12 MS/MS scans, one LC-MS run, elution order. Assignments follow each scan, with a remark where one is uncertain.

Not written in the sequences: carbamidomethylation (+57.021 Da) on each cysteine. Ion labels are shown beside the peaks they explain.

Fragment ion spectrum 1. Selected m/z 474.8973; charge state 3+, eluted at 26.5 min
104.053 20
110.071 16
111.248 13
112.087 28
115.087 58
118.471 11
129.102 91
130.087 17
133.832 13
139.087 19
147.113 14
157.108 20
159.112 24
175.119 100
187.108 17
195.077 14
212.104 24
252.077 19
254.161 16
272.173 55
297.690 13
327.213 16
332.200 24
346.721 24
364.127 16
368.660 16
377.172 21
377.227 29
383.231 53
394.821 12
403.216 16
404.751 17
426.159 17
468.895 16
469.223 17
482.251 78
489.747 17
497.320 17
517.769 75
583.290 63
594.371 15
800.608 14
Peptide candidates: no peptide assigned

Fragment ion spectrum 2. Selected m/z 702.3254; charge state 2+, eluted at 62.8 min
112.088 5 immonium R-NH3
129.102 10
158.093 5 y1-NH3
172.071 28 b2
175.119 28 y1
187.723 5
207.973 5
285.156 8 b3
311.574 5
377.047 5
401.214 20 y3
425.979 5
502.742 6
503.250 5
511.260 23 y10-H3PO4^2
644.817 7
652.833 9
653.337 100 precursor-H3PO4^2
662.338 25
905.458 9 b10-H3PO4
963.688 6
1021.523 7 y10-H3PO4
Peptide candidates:
#1 NGLPGSRPGS(ph)PER - favoured, 75%
#2 NGLPGS(ph)RPGSPER - outside chance, 10%

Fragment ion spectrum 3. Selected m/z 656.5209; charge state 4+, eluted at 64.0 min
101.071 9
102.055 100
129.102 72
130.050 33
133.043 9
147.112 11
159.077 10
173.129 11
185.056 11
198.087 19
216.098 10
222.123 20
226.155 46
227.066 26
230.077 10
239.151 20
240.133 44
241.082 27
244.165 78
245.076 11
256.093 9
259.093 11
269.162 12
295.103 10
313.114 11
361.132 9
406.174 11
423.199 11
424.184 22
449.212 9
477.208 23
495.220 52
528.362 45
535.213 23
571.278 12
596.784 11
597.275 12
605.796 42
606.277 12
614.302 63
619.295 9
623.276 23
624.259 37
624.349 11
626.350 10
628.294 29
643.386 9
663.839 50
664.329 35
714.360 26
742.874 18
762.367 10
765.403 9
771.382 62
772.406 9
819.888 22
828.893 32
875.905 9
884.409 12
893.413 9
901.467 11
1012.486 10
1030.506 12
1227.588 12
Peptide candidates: no peptide assigned

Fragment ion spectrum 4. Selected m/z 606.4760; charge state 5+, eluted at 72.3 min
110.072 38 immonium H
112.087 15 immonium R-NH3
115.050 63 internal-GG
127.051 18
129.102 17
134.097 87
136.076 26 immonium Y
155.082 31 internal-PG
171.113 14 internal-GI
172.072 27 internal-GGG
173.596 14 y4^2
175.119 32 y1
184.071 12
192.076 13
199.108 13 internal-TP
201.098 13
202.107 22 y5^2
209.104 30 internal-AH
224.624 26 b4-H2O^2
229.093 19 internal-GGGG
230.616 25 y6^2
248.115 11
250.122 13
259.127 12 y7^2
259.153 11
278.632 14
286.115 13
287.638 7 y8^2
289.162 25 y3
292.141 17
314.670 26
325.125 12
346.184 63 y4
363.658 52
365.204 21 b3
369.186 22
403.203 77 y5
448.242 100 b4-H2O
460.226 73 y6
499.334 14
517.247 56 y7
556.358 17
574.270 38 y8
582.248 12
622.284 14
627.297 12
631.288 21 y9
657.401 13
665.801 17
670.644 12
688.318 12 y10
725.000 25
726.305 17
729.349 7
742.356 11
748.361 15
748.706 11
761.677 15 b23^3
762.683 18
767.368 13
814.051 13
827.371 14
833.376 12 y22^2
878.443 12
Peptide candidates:
#1 RAHTPTPGIY(ph)MGRPTHSGGGGGGGGGGGGGGGGR via the M+1 peak - probable, 90%

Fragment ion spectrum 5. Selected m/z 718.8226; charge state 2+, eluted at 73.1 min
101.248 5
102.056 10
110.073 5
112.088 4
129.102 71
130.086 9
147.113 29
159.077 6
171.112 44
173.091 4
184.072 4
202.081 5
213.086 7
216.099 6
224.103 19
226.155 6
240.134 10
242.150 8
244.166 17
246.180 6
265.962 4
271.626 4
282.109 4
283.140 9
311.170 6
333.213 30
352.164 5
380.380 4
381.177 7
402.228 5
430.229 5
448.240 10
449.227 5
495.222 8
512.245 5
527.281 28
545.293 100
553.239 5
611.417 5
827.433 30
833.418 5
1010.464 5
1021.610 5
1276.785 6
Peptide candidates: not identified

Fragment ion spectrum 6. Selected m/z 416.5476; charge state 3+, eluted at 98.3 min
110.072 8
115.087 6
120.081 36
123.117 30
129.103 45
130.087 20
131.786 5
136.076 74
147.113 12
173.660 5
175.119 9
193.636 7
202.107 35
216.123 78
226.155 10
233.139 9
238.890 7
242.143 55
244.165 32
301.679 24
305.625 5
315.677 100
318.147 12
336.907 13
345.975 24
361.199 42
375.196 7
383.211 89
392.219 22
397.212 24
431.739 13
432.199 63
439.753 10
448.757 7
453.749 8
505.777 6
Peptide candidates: no peptide assigned

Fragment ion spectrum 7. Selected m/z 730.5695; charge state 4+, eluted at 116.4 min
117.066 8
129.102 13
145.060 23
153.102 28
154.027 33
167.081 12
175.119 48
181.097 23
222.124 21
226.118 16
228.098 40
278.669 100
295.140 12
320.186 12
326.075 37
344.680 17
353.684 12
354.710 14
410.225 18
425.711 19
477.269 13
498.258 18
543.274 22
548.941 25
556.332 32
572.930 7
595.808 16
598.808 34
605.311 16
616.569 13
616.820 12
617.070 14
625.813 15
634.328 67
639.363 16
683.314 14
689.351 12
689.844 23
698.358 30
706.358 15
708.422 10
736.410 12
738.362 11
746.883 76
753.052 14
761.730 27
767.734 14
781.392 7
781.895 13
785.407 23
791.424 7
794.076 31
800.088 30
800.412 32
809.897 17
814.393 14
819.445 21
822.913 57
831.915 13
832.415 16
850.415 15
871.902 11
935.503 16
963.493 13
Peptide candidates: unassigned

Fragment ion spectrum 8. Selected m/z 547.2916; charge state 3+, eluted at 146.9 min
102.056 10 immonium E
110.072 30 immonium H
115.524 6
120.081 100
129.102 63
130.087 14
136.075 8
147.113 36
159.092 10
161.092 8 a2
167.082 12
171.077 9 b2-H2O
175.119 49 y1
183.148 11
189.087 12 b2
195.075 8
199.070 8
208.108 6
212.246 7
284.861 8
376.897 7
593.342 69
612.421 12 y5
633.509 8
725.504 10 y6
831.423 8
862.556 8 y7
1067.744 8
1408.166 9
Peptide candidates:
#1 TSVPS(ph)PEHLVKPLR - probable, 85%

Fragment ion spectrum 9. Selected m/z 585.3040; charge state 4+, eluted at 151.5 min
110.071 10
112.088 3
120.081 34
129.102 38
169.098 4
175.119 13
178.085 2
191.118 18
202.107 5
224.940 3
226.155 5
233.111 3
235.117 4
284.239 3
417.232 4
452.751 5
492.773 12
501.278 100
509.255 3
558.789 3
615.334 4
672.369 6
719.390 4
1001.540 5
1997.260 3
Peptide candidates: no peptide assigned

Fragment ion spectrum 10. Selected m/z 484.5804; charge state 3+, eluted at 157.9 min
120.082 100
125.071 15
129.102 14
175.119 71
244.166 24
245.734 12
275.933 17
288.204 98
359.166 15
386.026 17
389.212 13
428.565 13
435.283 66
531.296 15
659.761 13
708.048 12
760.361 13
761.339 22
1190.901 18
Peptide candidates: no confident match

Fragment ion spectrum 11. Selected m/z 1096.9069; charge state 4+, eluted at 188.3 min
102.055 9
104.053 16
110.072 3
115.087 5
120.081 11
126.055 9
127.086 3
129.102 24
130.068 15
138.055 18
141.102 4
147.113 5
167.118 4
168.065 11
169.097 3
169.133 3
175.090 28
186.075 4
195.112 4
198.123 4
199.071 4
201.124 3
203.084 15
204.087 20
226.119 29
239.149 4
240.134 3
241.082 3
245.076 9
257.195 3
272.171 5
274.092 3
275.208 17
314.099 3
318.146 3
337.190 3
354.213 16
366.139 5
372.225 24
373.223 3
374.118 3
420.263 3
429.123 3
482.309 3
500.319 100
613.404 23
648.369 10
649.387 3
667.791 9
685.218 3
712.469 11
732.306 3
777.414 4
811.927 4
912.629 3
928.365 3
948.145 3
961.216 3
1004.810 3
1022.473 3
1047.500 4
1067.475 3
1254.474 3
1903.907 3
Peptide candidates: no reliable match

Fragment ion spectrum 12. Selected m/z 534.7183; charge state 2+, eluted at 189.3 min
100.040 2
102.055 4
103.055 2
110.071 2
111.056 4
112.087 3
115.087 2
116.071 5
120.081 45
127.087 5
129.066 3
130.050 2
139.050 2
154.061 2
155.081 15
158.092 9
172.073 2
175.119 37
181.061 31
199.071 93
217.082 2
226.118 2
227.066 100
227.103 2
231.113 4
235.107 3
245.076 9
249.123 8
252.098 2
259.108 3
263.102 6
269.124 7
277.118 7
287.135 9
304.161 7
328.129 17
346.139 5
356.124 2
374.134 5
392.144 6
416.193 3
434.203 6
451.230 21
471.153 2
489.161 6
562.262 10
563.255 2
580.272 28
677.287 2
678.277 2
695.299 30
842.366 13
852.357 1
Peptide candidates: no confident match

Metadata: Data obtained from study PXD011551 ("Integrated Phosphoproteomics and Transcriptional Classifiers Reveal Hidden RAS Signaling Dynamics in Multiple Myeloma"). Sample species: Homo sapiens. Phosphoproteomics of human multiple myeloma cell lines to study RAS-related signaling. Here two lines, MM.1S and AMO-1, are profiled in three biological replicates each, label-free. Conditions of this sample: health: multiple myeloma; strain: MM.1S; extract: phosphopeptide enrichment (Fe3+-IMAC). The protease used was trypsin. The instrument was Q Exactive Plus, and the fragmentation method was HCD.